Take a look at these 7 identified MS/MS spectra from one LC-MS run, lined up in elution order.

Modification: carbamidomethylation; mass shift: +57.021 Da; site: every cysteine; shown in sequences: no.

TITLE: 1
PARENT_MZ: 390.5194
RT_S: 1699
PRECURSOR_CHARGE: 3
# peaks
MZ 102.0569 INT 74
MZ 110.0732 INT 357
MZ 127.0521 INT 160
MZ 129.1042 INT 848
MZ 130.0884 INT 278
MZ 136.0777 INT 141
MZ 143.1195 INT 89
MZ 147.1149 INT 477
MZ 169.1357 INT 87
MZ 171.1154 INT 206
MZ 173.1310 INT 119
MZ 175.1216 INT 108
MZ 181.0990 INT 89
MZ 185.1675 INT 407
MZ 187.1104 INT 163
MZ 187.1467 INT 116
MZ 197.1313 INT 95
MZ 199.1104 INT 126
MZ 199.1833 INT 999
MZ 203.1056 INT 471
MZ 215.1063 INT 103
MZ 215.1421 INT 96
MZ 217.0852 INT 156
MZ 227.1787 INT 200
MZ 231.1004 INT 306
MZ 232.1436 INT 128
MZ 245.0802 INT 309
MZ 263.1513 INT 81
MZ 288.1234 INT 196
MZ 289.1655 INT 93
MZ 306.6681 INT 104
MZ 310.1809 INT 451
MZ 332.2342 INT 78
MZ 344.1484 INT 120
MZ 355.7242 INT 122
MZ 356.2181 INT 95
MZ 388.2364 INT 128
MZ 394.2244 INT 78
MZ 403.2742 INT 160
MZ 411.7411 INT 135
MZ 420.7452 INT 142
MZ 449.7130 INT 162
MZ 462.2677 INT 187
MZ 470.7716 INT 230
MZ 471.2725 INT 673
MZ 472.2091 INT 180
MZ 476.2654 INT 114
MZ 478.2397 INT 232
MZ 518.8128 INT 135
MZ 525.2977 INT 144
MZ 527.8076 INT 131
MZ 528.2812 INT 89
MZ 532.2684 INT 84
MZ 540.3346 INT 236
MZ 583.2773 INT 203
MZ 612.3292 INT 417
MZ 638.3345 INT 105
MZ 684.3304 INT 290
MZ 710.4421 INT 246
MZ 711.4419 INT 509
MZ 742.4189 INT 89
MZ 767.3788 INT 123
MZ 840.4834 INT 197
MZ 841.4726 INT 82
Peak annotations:
ion	m/z
y1 +R	175.1216
y2 +G	232.1436
y5 +YKD	638.3345
y6 +E	767.3788
y7^2 +M	449.7130
Imm-E	102.0569
Imm-Y	136.0777
Putative peptide: GDVMEYKDGR
Estimated probability: 0.90
Formula: C48H76N14O18S

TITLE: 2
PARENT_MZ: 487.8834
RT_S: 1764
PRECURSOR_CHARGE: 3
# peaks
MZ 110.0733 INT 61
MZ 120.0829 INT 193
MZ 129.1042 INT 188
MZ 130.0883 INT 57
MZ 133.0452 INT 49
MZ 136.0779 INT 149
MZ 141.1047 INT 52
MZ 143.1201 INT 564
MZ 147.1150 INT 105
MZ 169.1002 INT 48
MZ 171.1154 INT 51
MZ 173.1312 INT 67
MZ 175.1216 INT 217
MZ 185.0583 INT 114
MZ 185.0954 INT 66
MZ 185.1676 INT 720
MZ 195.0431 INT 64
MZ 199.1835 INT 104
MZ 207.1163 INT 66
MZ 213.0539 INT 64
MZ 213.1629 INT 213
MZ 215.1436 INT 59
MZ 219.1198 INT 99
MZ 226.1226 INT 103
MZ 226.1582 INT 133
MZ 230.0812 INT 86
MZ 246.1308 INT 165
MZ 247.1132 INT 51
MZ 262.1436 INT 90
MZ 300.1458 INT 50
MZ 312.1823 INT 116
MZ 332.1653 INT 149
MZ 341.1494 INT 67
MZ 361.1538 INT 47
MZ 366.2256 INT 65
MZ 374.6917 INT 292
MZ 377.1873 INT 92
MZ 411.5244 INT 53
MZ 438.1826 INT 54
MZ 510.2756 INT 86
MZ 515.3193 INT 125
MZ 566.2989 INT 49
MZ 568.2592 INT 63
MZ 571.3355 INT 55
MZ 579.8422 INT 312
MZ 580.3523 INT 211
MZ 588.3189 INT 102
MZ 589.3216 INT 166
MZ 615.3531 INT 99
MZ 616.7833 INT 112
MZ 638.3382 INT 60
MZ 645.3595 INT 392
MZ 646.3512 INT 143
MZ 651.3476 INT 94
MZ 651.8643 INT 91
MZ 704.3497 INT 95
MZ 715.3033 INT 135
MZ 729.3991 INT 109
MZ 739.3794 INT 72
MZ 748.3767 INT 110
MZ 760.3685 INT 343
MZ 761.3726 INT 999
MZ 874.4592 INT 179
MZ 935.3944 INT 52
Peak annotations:
ion	m/z
y1 +K	147.1150
y2 +D	262.1436
y7	935.3944
y9^2 +SI	568.2592
y10^2 +P	616.7833
y10^3	411.5244
b2 +DN	230.0812
y1-18	129.1042
y1-17	130.0883
b2-17	213.0539
Imm-H	110.0733
Imm-Y	136.0779
Putative peptide: DNPSIEDHEYDK
Estimated probability: 0.90
Formula: C61H88N16O26

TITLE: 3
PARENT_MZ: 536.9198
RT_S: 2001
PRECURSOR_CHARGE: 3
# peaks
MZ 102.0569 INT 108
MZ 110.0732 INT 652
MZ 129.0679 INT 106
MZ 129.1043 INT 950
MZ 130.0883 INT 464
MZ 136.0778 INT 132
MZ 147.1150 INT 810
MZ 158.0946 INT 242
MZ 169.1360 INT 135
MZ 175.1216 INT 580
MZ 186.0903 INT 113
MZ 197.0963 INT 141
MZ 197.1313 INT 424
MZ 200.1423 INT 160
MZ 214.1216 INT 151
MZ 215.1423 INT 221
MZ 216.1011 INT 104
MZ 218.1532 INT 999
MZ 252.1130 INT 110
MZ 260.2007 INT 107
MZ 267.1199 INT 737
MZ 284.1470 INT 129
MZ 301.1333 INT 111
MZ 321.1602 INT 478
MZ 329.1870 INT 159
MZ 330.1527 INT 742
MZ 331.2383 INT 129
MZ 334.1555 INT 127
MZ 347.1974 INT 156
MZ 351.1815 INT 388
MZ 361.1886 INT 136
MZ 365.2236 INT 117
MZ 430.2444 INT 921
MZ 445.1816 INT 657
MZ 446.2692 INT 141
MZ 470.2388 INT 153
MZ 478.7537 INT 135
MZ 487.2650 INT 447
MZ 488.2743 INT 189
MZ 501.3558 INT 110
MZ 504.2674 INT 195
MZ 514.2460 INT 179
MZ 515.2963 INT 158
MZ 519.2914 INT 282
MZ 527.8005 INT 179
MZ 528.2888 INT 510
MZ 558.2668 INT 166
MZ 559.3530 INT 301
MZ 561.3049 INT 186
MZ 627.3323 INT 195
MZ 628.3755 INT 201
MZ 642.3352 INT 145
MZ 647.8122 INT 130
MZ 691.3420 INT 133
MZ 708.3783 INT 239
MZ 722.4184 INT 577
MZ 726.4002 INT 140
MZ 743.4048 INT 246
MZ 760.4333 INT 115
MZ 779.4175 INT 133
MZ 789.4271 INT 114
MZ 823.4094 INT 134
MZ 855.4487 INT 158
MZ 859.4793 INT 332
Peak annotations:
ion	m/z
y1 +R	175.1216
y3 +AD	361.1886
y5 +SI	561.3049
y6 +F	708.3783
y7 +D	823.4094
y12^2	647.8122
b2 +NA	186.0903
a2	158.0946
Imm-E	102.0569
Putative peptide: NAENDGGKDFSIADR
Estimated probability: 0.90
Formula: C65H101N21O27

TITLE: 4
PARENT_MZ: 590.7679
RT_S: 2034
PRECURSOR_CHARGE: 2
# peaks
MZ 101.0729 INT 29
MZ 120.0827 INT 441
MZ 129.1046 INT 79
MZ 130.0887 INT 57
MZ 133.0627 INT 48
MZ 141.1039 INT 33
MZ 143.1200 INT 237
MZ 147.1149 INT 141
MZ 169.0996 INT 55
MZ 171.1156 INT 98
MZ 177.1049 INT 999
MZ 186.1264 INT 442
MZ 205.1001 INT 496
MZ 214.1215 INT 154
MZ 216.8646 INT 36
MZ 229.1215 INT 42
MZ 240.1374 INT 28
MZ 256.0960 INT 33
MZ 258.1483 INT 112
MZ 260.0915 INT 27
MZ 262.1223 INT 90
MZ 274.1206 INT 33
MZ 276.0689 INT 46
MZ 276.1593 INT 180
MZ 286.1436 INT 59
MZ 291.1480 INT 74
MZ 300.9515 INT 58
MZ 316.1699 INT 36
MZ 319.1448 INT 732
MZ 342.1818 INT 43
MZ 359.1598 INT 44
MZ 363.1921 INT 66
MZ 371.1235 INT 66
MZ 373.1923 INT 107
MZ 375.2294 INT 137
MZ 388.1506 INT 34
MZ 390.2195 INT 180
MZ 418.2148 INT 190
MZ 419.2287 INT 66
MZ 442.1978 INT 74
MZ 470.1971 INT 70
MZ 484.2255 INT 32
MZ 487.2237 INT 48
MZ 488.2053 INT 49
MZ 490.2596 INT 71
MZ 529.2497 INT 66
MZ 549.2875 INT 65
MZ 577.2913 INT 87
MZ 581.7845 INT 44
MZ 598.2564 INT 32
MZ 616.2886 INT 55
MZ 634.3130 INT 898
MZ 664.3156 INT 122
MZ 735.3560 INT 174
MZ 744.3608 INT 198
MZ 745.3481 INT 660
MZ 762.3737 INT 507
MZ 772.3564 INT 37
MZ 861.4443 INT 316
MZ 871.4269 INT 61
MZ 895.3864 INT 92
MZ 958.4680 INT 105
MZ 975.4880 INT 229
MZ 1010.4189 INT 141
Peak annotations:
ion	m/z
y4	549.2875
y5 +D	664.3156
y6 +A	735.3560
y7 +C	895.3864
y8 +D	1010.4189
b2 +GL	171.1156
b3 +D	286.1436
a2	143.1200
a3	258.1483
Putative peptide: GLDCADCTLR
Estimated probability: 0.90
Formula: C45H77N15O18S2
Further peaks fit a co-eluting peptide: GFNVQGSDVEK, 2+, precursor 590.29. Ions: y1 147.1149, b2 205.1001, y2 276.1593, b3 319.1448, y3 375.2294, b4 418.2148, y4 490.2596, y5 577.2913, y6 634.3130, y7 762.3737, y8 861.4443, y9 975.4880

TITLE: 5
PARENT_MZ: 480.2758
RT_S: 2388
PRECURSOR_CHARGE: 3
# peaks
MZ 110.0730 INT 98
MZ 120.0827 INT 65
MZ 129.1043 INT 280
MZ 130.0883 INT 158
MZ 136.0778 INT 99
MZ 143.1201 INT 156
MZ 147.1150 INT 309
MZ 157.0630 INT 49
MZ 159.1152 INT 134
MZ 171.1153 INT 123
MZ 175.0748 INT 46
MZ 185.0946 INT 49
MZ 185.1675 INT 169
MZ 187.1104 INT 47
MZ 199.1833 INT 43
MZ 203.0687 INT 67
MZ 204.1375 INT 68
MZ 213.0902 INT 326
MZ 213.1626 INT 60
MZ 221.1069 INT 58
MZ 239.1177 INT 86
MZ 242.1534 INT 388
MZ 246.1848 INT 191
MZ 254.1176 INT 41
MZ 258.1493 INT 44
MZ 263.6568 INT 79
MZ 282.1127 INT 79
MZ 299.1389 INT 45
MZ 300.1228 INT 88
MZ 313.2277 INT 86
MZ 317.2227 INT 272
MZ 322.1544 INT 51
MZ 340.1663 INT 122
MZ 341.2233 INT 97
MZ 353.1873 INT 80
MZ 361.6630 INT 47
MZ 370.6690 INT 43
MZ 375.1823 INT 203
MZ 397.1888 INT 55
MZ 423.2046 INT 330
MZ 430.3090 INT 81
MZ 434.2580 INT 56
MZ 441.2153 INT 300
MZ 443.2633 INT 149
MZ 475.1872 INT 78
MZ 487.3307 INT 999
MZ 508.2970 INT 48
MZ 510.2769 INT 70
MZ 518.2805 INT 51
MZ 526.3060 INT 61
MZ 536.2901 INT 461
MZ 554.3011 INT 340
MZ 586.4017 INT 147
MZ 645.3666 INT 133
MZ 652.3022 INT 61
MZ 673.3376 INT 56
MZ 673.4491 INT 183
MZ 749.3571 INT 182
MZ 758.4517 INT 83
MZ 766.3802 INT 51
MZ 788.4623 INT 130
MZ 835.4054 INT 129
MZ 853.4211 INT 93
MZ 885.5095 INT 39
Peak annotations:
ion	m/z
y1 +K	147.1150
y2 +V	246.1848
y3 +A	317.2227
y3^2	159.1152
y4 +I	430.3090
y5 +G	487.3307
y6 +V	586.4017
y8 +DS	788.4623
y9 +P	885.5095
y9^2	443.2633
b3 +TTH	340.1663
b4 +T	441.2153
b5 +I	554.3011
b7 +PD	766.3802
b8 +S	853.4211
y1-18	129.1043
y1-17	130.0883
y9-18^2	434.2580
b2-18	185.0946
b3-18	322.1544
b4-18	423.2046
b5-18	536.2901
b8-18	835.4054
a5	526.3060
internal GI-28	143.1201
internal GI	171.1153
internal DS-28	175.0748
internal SV	187.1104
internal DS	203.0687
internal PD	213.0902
internal TH-18	221.1069
internal TH	239.1177
internal GIA	242.1534
internal PDS-18	282.1127
internal PDS	300.1228
internal VGIA	341.2233
Imm-H	110.0730
Putative peptide: TTHTIPDSVGIAVK
Estimated probability: 0.99
Formula: C63H107N17O21

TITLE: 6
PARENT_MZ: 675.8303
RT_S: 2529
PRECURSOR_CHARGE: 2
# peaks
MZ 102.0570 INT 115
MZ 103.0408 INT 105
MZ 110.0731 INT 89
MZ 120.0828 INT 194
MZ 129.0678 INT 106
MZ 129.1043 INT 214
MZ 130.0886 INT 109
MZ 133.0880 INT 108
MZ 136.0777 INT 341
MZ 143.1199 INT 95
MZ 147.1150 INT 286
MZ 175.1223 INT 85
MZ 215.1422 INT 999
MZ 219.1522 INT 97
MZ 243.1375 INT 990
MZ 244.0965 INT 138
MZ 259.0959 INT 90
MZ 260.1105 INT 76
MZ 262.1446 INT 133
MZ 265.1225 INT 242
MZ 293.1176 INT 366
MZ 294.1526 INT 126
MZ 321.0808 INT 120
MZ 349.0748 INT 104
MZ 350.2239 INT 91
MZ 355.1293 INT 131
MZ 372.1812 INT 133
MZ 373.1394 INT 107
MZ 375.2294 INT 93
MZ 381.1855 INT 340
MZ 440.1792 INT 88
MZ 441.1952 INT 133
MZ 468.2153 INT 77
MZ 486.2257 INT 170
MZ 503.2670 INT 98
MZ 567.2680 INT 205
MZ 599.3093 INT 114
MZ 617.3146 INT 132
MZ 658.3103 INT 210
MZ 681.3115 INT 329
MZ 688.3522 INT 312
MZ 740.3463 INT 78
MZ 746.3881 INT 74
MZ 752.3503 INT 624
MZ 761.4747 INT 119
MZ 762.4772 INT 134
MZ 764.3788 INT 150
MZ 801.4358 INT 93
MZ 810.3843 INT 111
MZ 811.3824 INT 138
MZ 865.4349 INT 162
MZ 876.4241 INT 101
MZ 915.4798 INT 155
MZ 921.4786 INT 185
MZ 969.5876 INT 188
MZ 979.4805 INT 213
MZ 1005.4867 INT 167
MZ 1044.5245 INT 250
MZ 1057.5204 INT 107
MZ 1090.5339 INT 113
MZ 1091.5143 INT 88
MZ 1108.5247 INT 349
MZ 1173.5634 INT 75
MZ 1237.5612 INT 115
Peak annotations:
ion	m/z
y1 +K	147.1150
y2 +M[Oxidation]	294.1526
y3 +S	381.1855
y4 +W	567.2680
y5 +N	681.3115
y6 +A	752.3503
y7 +L	865.4349
y8 +N	979.4805
y9 +E	1108.5247
y10 +E	1237.5612
b2 +IE	243.1375
b3 +E	372.1812
b4 +N	486.2257
b5 +L	599.3093
y1-18	129.1043
y1-17	130.0886
y4-64	503.2670
y5-64	617.3146
y6-64	688.3522
y7-64	801.4358
y8-64	915.4798
y9-64	1044.5245
y10-64	1173.5634
b4-18	468.2153
a2	215.1422
internal EN	244.0965
internal EE	259.0959
internal EEN-18	355.1293
internal EEN	373.1394
Imm-E	102.0570
Putative peptide: IEENLANWSM[Oxidation]K
Estimated probability: 0.99
Formula: C58H91N15O20S

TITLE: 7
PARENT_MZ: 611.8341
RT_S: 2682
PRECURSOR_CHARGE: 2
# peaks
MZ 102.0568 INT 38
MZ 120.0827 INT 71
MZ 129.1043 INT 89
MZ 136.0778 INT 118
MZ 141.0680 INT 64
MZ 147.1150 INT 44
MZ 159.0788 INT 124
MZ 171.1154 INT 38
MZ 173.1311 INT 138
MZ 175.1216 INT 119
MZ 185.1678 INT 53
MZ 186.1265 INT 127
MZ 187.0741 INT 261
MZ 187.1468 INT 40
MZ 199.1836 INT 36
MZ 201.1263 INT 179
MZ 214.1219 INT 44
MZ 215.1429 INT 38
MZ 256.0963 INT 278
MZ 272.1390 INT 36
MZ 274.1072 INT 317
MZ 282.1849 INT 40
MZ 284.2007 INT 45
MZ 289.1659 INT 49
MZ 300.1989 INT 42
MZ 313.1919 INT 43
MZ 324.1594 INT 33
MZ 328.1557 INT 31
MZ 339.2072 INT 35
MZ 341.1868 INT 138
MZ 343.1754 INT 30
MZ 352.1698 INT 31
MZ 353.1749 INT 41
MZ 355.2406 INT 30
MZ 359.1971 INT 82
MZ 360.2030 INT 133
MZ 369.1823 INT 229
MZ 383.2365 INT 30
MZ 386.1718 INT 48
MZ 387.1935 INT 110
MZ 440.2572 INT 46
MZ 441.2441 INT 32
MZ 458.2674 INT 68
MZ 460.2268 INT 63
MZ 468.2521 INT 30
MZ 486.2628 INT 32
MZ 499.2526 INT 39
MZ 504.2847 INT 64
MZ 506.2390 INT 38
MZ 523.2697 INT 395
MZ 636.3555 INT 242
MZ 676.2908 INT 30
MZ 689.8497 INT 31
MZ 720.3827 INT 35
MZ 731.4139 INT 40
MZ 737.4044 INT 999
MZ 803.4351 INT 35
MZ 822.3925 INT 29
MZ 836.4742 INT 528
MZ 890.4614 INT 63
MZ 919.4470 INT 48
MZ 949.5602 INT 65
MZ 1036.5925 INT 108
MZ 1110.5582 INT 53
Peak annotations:
ion	m/z
y1 +R	175.1216
y2 +N	289.1659
y3 +A	360.2030
y4 +Y	523.2697
y5 +I	636.3555
y6 +T	737.4044
y7 +V	836.4742
y8 +L	949.5602
y9 +S	1036.5925
b2 +GE	187.0741
b3 +S	274.1072
b4 +L	387.1935
b5 +V	486.2628
y2-17	272.1390
y3-17	343.1754
y4-17	506.2390
y6-17	720.3827
b3-18	256.0963
b4-18	369.1823
b5-18	468.2521
a2	159.0788
a4	359.1971
a5	458.2674
internal SL-28	173.1311
internal TI-28	187.1468
internal SL	201.1263
internal TI	215.1429
Imm-E	102.0568
Imm-Y	136.0778
Putative peptide: GESLVTIYANR
Estimated probability: 0.99
Formula: C53H87N15O18

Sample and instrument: Recorded for this sample: material: bacterial cells; medium: meat simulation medium; time: exponential growth phase. The peptides result from digestion with trypsin. Instrument: Q Exactive HF-X; fragmentation: HCD.